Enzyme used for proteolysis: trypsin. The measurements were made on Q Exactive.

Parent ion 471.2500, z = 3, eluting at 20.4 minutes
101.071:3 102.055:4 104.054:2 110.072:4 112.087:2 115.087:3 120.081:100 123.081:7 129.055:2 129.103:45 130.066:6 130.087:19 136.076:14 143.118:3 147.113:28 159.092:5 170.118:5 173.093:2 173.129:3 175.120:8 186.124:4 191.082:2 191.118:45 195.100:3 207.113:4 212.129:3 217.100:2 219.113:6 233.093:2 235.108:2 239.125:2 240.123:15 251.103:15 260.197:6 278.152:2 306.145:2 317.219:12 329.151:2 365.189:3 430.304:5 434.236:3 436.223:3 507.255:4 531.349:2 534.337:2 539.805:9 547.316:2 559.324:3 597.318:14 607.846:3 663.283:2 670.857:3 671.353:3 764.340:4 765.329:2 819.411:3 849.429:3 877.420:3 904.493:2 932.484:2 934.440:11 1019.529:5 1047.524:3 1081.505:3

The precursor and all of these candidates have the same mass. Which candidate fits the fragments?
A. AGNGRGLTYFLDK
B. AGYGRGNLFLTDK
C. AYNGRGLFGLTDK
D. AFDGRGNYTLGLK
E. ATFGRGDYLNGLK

AFDGRGNYTLGLK, candidate D. The b and y ion matches total 2 for A, 2 for B, 3 for C, 9 for D and 5 for E.

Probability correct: 99%
What each peak is:
147.113,y1
260.197,y2
317.219,y3
430.304,y4
531.349,y5
539.805,y10++
597.318,y11++
670.857,y12++
219.113,b2
129.103,y1-H2O
130.087,y1-NH3
191.118,a2
306.145,a3
112.087,immonium R-NH3
120.081,immonium F
136.076,immonium Y